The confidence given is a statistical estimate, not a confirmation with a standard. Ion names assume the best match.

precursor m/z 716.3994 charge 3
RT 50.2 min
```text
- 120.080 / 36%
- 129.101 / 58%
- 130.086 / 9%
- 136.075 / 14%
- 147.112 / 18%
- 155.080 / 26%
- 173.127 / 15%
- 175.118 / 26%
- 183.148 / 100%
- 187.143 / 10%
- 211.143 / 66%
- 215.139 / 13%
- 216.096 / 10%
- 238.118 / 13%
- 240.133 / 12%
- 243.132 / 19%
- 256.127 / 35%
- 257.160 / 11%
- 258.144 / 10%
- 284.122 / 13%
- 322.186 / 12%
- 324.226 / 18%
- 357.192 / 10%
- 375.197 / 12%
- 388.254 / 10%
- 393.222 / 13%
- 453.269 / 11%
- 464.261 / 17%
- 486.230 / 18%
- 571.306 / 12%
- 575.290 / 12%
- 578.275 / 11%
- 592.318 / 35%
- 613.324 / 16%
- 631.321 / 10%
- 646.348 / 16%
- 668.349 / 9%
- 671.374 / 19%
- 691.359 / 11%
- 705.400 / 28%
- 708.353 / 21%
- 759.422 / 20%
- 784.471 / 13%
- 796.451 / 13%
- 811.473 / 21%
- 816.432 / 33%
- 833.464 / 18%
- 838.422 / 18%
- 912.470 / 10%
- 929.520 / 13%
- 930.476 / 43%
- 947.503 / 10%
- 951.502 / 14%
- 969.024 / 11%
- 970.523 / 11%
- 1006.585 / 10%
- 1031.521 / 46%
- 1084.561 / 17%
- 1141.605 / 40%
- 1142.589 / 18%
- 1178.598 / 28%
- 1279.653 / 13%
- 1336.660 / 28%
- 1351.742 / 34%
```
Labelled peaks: 147.112 (y1 +K), 388.254 (y3 +LQ), 759.422 (y6 +LEE), 929.520 (y8 +AV), 1141.605 (y10 +PD), 571.306 (y10++), 1351.742 (y12 +PL), 969.024 (y17++), 211.143 (b2 +PL), 324.226 (b3 +L), 453.269 (b4 +E), 668.349 (b6 +SQ), 796.451 (b7 +K), 1006.585 (b9 +PL), 129.101 (y1-H2O), 130.086 (y1-NH3), 257.160 (y2-H2O), 258.144 (y2-NH3), 183.148 (a2), 284.122 (PDA internal)
Proposed sequence: PLLESQKPLPDAVLEELQK (prob. 0.99)
Modified residues: none
Backbone bonds with an ion: 10 of 18
From protein: Superkiller complex protein 3 (SKIC3, Q6PGP7)
Protein positions: 1373-1391
Measured neutral mass: 2146.176 Da
Order taken from the database: P1-L2, S5-Q6, P8-L9, P10-D11, A12-V13, L14-E16, L17-Q18

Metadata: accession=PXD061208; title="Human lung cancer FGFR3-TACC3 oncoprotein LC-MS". The sample derives from Homo sapiens. Experimental condition: strain: A549; material: cell lysate immunoprecipitate; extract: anti-FLAG immunoprecipitation. The digest was prepared with trypsin. The spectra come from Orbitrap Exploris 480, and fragmentation was by HCD.